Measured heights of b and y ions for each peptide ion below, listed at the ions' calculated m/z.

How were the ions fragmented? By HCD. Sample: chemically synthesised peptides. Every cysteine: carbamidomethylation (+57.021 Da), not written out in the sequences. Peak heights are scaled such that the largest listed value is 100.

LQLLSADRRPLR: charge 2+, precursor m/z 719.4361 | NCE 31
175.1190 (28) "y1";
242.1499 (24) "b2";
355.2340 (20) "b3";
385.2558 (25) "y3";
468.3181 (4) "b4";
527.3118 (8) "b9²⁺";
541.3569 (18) "y4";
575.8382 (5) "b10²⁺";
632.3802 (100) "b11²⁺";
697.4580 (31) "y5";
741.4141 (18) "b7";
897.5153 (6) "b8";
1053.6163 (8) "b9";
1263.7532 (9) "b11"

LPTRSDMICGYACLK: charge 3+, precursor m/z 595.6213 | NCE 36
147.1128 (20) "y1";
211.1441 (3) "b2";
260.1969 (15) "y2";
335.6796 (13) "b6²⁺";
420.2275 (31) "y3";
436.1937 (6) "y7²⁺";
491.2646 (36) "y4";
654.3279 (14) "y5";
670.3519 (78) "b6";
711.3494 (50) "y6";
787.8598 (4) "y13²⁺";
801.3923 (100) "b7";
836.3862 (22) "y14²⁺";
871.3801 (52) "y7";
914.4764 (20) "b8"

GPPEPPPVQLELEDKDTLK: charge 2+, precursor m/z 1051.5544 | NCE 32
147.1128 (3) "y1";
155.0815 (32) "b2";
252.1343 (21) "b3";
260.1969 (2) "y2";
361.2445 (6) "y3";
381.1768 (23) "b4";
476.2715 (4) "y4";
478.2296 (7) "b5";
575.2824 (3) "b6";
604.3665 (10) "y5";
672.3351 (2) "b7";
719.3934 (4) "y6";
764.4169 (9) "y13²⁺";
771.4036 (2) "b8";
812.9432 (37) "y14²⁺";
848.4360 (3) "y7";
861.4696 (100) "y15²⁺";
961.5201 (4) "y8";
1023.0437 (4) "y18²⁺";
1090.5626 (4) "y9";
1203.6467 (6) "y10";
1331.7053 (3) "y11";
1527.8264 (12) "y13";
1624.8793 (15) "y14";
1721.9320 (26) "y15";
1948.0273 (4) "y17"

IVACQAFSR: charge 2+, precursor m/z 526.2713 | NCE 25
175.1190 (2) "y1";
213.1598 (53) "b2";
262.1510 (5) "y2";
284.1969 (9) "b3";
304.6612 (1) "y5²⁺";
384.6765 (7) "y6²⁺";
409.2194 (7) "y3";
420.1951 (20) "y7²⁺";
444.2275 (2) "b4";
469.7293 (9) "y8²⁺";
480.2565 (10) "y4";
572.2861 (1) "b5";
608.3151 (14) "y5";
643.3232 (1) "b6";
768.3458 (18) "y6";
790.3916 (1) "b7";
839.3829 (100) "y7";
877.4236 (1) "b8";
938.4512 (9) "y8"

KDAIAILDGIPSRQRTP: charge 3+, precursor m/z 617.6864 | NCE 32
116.0706 (10) "y1";
217.1183 (1) "y2";
244.1292 (16) "b2";
315.1663 (11) "b3";
421.2356 (4) "y7²⁺";
428.2504 (7) "b4";
499.2875 (4) "b5";
501.2780 (3) "y4";
506.2883 (100) "y9²⁺";
563.8018 (8) "y10²⁺";
620.3439 (18) "y11²⁺";
676.8859 (27) "y12²⁺";
712.4044 (77) "y13²⁺";
768.9465 (22) "y14²⁺";
804.4650 (44) "y15²⁺";
840.4825 (5) "b8";
861.9785 (59) "y16²⁺";
1011.5694 (1) "y9"

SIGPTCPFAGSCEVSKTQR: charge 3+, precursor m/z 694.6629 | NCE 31
175.1190 (22) "y1";
201.1234 (26) "b2";
258.1448 (14) "b3";
404.2252 (13) "y3";
576.2773 (10) "y10²⁺";
611.7959 (17) "y11²⁺";
619.3522 (11) "y5";
685.3301 (29) "y12²⁺";
733.8564 (100) "y13²⁺";
813.8718 (31) "y14²⁺";
864.3956 (8) "y15²⁺";
912.9220 (13) "y16²⁺";
941.4327 (39) "y17²⁺";
1007.4938 (5) "y8";
1094.5259 (5) "y9";
1151.5474 (17) "y10";
1222.5845 (7) "y11";
1369.6528 (6) "y12";
1466.7057 (7) "y13"

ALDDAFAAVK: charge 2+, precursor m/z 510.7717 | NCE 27
147.1128 (3) "y1";
185.1284 (29) "b2";
246.1812 (3) "y2";
300.1554 (6) "b3";
317.2183 (4) "y3";
388.2554 (5) "y4";
415.1823 (2) "b4";
418.7111 (1) "y8²⁺";
475.2531 (5) "y9²⁺";
486.2195 (1) "b5";
535.3239 (10) "y5";
606.3610 (11) "y6";
633.2878 (1) "b6";
704.3250 (1) "b7";
721.3879 (20) "y7";
775.3621 (1) "b8";
836.4149 (100) "y8";
874.4305 (1) "b9";
949.4989 (3) "y9"

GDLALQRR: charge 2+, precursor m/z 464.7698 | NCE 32
173.0557 (2) "b2";
175.1190 (21) "y1";
286.1397 (12) "b3";
286.6850 (2) "y4²⁺";
322.2036 (4) "y5²⁺";
331.2201 (1) "y2";
357.1768 (6) "b4";
378.7456 (100) "y6²⁺";
436.2591 (2) "y7²⁺";
470.2609 (1) "b5";
572.3627 (2) "y4";
598.3195 (1) "b6";
643.3998 (2) "y5";
754.4206 (3) "b7"

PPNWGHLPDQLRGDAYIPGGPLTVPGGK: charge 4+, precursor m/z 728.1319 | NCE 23
147.1128 (1) "y1";
261.1557 (1) "y3";
345.1613 (1) "b6²⁺";
358.2085 (12) "y4";
384.7343 (8) "y8²⁺";
401.7034 (1) "b7²⁺";
413.2451 (3) "y9²⁺";
441.7558 (2) "y10²⁺";
457.2769 (2) "y5";
490.2822 (100) "y11²⁺";
507.7432 (1) "b9²⁺";
528.5953 (1) "b14³⁺";
546.8242 (2) "y12²⁺";
552.2744 (2) "b15³⁺";
558.3246 (4) "y6";
606.6288 (11) "b16³⁺";
671.4086 (1) "y7";
676.6744 (1) "b18³⁺";
695.6815 (1) "b19³⁺";
714.6887 (1) "b20³⁺";
721.3879 (1) "y15²⁺";
768.4614 (6) "y8";
792.3893 (1) "b14²⁺";
802.3995 (1) "b7";
818.4169 (1) "b23³⁺";
825.4828 (3) "y9";
827.9079 (3) "b15²⁺";
851.4397 (1) "b24³⁺";
882.5043 (6) "y10";
884.4912 (1) "y18²⁺";
909.4395 (32) "b16²⁺";
965.9816 (44) "b17²⁺";
979.5571 (18) "y11";
1014.5079 (1) "b18²⁺";
1043.0187 (2) "b19²⁺";
1054.5604 (1) "y21²⁺";
1071.5294 (3) "b20²⁺"

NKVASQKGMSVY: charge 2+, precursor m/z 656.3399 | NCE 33
182.0812 (29) "y1";
243.1452 (95) "b2";
281.1496 (15) "y2";
342.2136 (100) "b3";
368.1816 (6) "y3";
407.2325 (3) "b8²⁺";
413.2507 (33) "b4";
472.7527 (3) "b9²⁺";
500.2827 (11) "b5";
516.2687 (11) "b10²⁺";
535.2710 (1) "y10²⁺";
556.2435 (1) "y5";
565.8030 (10) "b11²⁺";
599.3184 (10) "y11²⁺";
628.3413 (11) "b6";
684.3385 (28) "y6";
756.4363 (7) "b7";
812.3971 (6) "y7";
813.4577 (5) "b8";
899.4291 (23) "y8";
944.4982 (10) "b9";
970.4662 (60) "y9";
1031.5303 (10) "b10";
1069.5347 (40) "y10";
1130.5986 (4) "b11";
1197.6296 (1) "y11"

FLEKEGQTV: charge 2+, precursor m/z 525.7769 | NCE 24
118.0863 (6) "y1";
219.1339 (24) "y2";
261.1598 (43) "b2";
390.2024 (7) "b3";
416.7136 (4) "b7²⁺";
452.2427 (5) "y8²⁺";
467.2375 (16) "b8²⁺";
518.2973 (2) "b4";
533.2566 (2) "y5";
647.3399 (3) "b5";
661.3515 (16) "y6";
704.3614 (2) "b6";
790.3941 (100) "y7";
832.4199 (24) "b7";
903.4782 (16) "y8";
933.4677 (12) "b8"